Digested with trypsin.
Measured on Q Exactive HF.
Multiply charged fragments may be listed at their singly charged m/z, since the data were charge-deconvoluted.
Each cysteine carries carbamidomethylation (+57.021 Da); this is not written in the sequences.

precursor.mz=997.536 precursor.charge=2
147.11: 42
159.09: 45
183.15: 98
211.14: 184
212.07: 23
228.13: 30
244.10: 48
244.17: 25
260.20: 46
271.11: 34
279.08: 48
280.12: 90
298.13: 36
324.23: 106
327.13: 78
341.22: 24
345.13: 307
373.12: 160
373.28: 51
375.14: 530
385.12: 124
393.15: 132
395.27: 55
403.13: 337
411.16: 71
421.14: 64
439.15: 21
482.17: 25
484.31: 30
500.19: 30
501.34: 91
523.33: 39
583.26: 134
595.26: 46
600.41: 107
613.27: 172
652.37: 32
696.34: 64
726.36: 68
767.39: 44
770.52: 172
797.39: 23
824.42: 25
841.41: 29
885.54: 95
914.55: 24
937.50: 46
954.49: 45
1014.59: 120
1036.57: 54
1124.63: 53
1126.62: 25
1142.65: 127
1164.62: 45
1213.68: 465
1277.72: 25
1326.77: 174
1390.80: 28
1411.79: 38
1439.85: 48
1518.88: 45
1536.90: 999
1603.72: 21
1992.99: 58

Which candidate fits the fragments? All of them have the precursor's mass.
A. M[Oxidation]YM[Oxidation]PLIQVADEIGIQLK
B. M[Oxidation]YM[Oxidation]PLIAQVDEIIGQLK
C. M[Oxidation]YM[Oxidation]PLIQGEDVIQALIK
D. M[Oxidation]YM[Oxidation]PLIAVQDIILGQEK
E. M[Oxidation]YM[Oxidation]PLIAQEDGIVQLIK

E - M[Oxidation]YM[Oxidation]PLIAQEDGIVQLIK. Matched b and y fragment ions: 7 for A, 8 for B, 7 for C, 6 for D and 13 for E.

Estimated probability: 0.90
Matched peaks:
y1 147.11
int. PL-CO 183.15
int. PL 211.14
int. VQ 228.13
y2 260.20
int. PLI 324.23
int. IVQ 341.22
y3 373.28
int. PLIA 395.27
y4-NH3 484.31
y4 501.34
int. PLIAQ 523.33
y5 600.41
int. PLIAQE 652.37
y7 770.52
y8 885.54
y9 1014.59
y10-H2O 1124.63
y10 1142.65
y11 1213.68
y12 1326.77
y13 1439.85
y14 1536.90